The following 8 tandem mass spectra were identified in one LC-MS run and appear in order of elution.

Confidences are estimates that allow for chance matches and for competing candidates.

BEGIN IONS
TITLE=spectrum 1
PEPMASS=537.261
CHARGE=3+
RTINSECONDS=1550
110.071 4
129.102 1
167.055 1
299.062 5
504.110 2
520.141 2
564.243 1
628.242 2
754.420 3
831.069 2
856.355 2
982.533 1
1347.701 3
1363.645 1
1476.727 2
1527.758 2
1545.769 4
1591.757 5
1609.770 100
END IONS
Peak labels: {"precursor": 1609.770, "imm(H)": 110.071, "y(6)": 754.420, "y(11)": 1347.701, "b(12)": 1476.727, "b(7)": 856.355, "b(5)": 628.242, "b(11)": 1363.645, "y(8)": 982.533, "b(5)-CH4SO": 564.243}
Candidates, best first:
#1 M(ox)DHLDIDHNKKID (90%)
Chemical formula: C67H108N20O24S
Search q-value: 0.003
From protein: Filaggrin (FLG, P20930)
Protein positions: 58-70
Observed mass: 1608.761 Da

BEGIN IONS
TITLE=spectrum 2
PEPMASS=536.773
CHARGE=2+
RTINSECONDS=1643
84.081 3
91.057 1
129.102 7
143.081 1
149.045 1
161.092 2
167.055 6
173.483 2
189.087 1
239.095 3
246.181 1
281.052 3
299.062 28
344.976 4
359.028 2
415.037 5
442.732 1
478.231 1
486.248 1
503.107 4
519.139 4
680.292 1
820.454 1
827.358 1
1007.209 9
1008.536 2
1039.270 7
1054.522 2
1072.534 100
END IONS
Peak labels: {"precursor": 1072.534, "imm(K-NH3)": 84.081, "a(2)": 161.092, "y(8)++": 486.248, "b(7)": 827.358, "y(2)": 246.181, "y(7)-CH4SO": 820.454, "b(6)": 680.292, "b(2)": 189.087, "y(7)++": 442.732, "b(8)++": 478.231}
Candidates, best first:
#1 TSM(ox)DKTFKV (90%)
Chemical formula: C46H77N11O16S
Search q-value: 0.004
From protein: WD repeat-containing protein 25 (WDR25, Q64LD2)
Protein positions: 267-275
Observed mass: 1071.531 Da

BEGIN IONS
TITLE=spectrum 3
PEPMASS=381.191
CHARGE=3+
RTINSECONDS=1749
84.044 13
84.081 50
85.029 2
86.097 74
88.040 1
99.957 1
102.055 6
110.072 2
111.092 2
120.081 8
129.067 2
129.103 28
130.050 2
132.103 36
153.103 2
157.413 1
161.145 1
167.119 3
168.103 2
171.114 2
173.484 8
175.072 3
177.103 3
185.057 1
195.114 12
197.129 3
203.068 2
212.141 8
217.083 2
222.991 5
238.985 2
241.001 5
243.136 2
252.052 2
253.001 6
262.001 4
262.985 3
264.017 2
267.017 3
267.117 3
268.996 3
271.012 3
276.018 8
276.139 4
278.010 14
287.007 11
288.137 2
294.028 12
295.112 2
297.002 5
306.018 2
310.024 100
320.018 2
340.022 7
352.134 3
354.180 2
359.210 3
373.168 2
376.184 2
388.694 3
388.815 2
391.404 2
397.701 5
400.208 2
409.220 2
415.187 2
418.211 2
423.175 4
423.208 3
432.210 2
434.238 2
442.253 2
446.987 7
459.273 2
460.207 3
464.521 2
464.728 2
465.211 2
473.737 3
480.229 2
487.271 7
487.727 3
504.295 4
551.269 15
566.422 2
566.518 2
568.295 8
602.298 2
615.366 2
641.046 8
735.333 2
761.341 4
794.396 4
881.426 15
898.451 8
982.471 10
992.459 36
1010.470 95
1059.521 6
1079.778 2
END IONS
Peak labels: {"b(9)": 1010.470, "imm(L/I)": 86.097, "imm(K-NH3)": 84.081, "y(1)": 132.103, "b(9)-H2O": 992.459, "b(8)": 881.426, "b(5)": 551.269, "imm(E-H2O)": 84.044, "a(9)": 982.471, "b(2)-CH4SO": 212.141, "imm(F)": 120.081, "b(5)-CH4SO": 487.271, "imm(E)": 102.055, "b(7)++": 397.701, "b(2)": 276.139, "int(M(ox)FGA)": 423.175, "b(7)": 794.396, "int(KDSE)": 460.207, "b(3)-CH4SO": 359.210, "b(7)-H2O++": 388.694, "b(3)": 423.208, "int(M(ox)FG)": 352.134, "y(2)-H2O": 243.136, "b(4)": 480.229, "b(8)-H2O++": 432.210, "b(6)-CH4SO": 615.366, "imm(D)": 88.040}
Candidates, best first:
#1 KM(ox)FGAKDSEL (99%)
Chemical formula: C49H80N12O17S
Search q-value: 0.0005
From protein: Sister chromatid cohesion protein PDS5 homolog B (PDS5B, Q9NTI5)
Protein positions: 298-307
Observed mass: 1140.551 Da

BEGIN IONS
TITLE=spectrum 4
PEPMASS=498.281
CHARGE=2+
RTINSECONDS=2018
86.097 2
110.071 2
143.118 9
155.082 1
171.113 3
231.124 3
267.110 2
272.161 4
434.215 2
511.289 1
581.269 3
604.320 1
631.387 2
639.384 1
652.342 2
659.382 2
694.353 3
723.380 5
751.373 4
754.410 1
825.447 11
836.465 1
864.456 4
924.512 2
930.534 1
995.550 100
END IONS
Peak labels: {"precursor": 995.550, "y(7)": 825.447, "a(2)": 143.118, "a(7)": 723.380, "b(7)": 751.373, "b(8)": 864.456, "b(2)": 171.113, "imm(L/I)": 86.097, "imm(H)": 110.071, "y(8)": 924.512, "b(6)-H2O": 604.320, "y(6)": 754.410, "y(5)": 639.384, "a(8)": 836.465, "y(4)": 511.289}
Candidates, best first:
#1 AVADKHELL (99%)
Chemical formula: C44H74N12O14
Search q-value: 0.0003
From protein: Eukaryotic translation initiation factor 3 subunit H (EIF3H, O15372)
Protein positions: 223-231
Observed mass: 994.547 Da

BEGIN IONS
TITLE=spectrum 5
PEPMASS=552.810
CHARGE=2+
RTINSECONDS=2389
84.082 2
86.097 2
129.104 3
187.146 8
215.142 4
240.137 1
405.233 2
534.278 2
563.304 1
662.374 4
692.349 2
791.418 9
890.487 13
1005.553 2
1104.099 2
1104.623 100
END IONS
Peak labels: {"precursor": 1104.623, "y(7)": 890.487, "y(6)": 791.418, "a(2)": 187.146, "b(2)": 215.142, "y(5)": 662.374, "y(4)": 534.278, "y(3)": 405.233, "imm(K-NH3)": 84.082, "imm(L/I)": 86.097}
Candidates, best first:
#1 TLVEKEMRV (99%)
Chemical formula: C47H85N13O15S
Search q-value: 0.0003
From protein: Cytoplasmic dynein 1 heavy chain 1 (DYNC1H1, Q14204)
Protein positions: 1703-1711
Observed mass: 1103.605 Da

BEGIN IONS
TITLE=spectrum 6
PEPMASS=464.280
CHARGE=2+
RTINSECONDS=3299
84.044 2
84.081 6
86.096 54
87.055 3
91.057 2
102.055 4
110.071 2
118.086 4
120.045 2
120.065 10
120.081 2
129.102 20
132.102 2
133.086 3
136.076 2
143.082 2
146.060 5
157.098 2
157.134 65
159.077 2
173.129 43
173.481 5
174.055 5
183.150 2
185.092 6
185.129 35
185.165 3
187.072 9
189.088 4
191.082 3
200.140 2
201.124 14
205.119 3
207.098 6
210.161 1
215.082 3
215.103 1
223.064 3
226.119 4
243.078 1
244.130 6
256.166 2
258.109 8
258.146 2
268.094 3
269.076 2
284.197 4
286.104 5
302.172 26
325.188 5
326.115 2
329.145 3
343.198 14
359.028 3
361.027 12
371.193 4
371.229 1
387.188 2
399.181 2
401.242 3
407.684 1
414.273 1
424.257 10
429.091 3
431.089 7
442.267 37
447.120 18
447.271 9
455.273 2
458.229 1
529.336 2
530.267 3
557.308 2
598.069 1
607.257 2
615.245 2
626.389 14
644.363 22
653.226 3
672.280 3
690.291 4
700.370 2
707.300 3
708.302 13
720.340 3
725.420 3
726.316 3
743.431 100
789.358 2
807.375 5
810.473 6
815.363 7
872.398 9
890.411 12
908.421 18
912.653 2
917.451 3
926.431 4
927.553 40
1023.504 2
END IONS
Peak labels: {"y(7)": 743.431, "a(2)": 157.134, "imm(L/I)": 86.096, "precursor": 927.553, "int(VDKV)": 442.267, "b(2)": 185.129, "y(3)": 302.172, "y(6)": 644.363, "b(6)": 626.389, "int(VDK)": 343.198, "int(DK)": 244.130, "b(8)": 810.473, "int(PS)": 185.092, "imm(K-NH3)": 84.081, "b(3)": 284.197, "y(1)": 118.086, "y(2)": 205.119, "y(7)-H2O": 725.420, "y(4)": 401.242, "precursor-H2O++": 455.273, "y(5)": 529.336, "int(PS-CO)": 157.098, "y(5)-H2O++": 256.166, "int(VD)": 215.103}
Candidates, best first:
#1 AIVDKVPSV (99%)
Chemical formula: C42H74N10O13
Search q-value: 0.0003
From protein: Coatomer subunit gamma-1 (COPG1, Q9Y678)
Protein positions: 147-155
Observed mass: 926.545 Da

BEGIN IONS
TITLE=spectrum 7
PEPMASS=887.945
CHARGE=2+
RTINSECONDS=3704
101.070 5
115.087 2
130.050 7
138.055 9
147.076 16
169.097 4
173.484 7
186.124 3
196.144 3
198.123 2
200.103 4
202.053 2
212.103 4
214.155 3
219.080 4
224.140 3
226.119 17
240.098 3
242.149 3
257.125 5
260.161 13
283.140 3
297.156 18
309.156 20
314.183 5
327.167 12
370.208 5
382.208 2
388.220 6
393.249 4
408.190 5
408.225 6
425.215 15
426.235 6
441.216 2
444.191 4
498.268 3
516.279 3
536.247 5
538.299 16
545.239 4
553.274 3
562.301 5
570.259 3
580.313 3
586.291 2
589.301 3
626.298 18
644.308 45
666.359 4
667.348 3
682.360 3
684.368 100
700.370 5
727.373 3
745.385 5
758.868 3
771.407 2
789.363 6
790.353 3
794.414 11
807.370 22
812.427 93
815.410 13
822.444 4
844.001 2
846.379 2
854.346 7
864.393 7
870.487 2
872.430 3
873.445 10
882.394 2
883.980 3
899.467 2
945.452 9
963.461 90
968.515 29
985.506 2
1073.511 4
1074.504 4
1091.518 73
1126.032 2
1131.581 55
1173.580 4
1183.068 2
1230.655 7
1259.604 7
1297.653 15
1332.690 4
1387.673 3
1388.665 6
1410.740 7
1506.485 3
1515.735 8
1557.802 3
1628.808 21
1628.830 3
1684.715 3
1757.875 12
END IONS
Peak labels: {"y(6)": 684.368, "y(7)": 812.427, "b(9)": 963.461, "b(10)": 1091.518, "y(10)": 1131.581, "b(6)": 644.308, "y(9)": 968.515, "b(7)": 807.370, "b(15)": 1628.808, "int(PQT-H2O)": 309.156, "int(QPA)": 297.156, "b(6)-H2O": 626.298, "int(PQ)": 226.119, "y(1)": 147.076, "int(PAQQL)": 538.299, "int(QPAQ)": 425.215, "y(2)": 260.161, "int(PQT)": 327.167, "b(9)-H2O": 945.452, "b(14)": 1515.735, "y(11)": 1230.655, "b(12)": 1259.604, "y(1)-NH3": 130.050, "b(8)": 864.393, "b(7)-H2O": 789.363, "y(3)": 388.220, "int(PQTV)": 426.235, "imm(Q)": 101.070, "int(QQ)": 257.125, "y(3)-H2O": 370.208, "b(2)": 219.080, "int(PA)": 169.097, "int(AQ)": 200.103, "b(4)": 444.191, "b(5)": 545.239, "b(10)-H2O": 1073.511, "y(4)-H2O": 498.268, "y(4)": 516.279, "y(2)-H2O": 242.149, "b(13)": 1387.673, "b(6)-CH4SO": 580.313, "y(6)-NH3": 667.348, "int(PQTVY)": 589.301, "int(PQ-CO)": 198.123, "b(8)-H2O": 846.379, "b(9)-CH4SO": 899.467, "int(GVQP)": 382.208}
Candidates, best first:
#1 AM(ox)PQTVYGVQPAQQLQ (99%)
Chemical formula: C77H123N21O25S
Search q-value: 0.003
From protein: Stromal membrane-associated protein 2 (SMAP2, Q8WU79)
Protein positions: 368-383
Observed mass: 1773.875 Da

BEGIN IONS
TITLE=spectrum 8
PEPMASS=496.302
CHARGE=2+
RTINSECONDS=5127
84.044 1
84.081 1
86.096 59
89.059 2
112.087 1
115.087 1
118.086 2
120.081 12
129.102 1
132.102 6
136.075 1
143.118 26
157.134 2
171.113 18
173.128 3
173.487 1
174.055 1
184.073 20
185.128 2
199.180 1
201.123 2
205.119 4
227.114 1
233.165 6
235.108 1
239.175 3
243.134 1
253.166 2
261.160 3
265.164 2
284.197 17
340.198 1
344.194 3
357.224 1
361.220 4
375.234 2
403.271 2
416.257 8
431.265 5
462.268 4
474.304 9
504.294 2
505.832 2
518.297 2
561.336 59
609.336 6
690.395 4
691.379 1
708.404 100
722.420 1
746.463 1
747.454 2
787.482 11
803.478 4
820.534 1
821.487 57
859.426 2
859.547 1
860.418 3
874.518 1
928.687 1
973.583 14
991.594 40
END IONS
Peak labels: {"y(6)": 708.404, "imm(L/I)": 86.096, "y(5)": 561.336, "y(7)": 821.487, "precursor": 991.594, "a(2)": 143.118, "b(2)": 171.113, "b(3)": 284.197, "imm(F)": 120.081, "b(7)": 787.482, "y(4)": 474.304, "int(LF-CO)": 233.165, "b(4)": 431.265, "y(7)-H2O": 803.478, "y(2)": 205.119, "y(6)-H2O": 690.395, "y(3)": 361.220, "int(LF)": 261.160, "int(SL-CO)": 173.128, "y(3)-NH3": 344.194, "int(SL)": 201.123, "a(4)": 403.271, "int(FSLR)": 504.294, "b(5)": 518.297, "y(1)": 118.086, "b(8)": 874.518, "int(SLR)": 357.224, "y(6)-NH3": 691.379, "int(FS)": 235.108, "imm(R-NH3)": 112.087}
Candidates, best first:
#1 GLLFSLRSV (99%)
Chemical formula: C46H78N12O12
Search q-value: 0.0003
From protein: Transmembrane protein 223 (TMEM223, A0PJW6)
Protein positions: 113-121
Observed mass: 990.589 Da

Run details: Material from Homo sapiens was analysed. The study characterises the HLA class I immunopeptidome of an Ewing sarcoma cell line expressing HLA-A*02:01 to find presented epitopes of the tumour-associated antigen LOXHD1. Cells were analysed before and after interferon gamma exposure, and the eluted peptides were fractionated into pools before LC-MS. The sample: run type: fraction series; strain: SK-N-MC expressing HLA-A*02:01; material: cells; health: Ewing sarcoma; treatment: untreated; extract: HLA class I peptides (bb7.2 immunoprecipitation); fraction: 7. The samples were not digested with a protease. Instrument of acquisition: Orbitrap Fusion.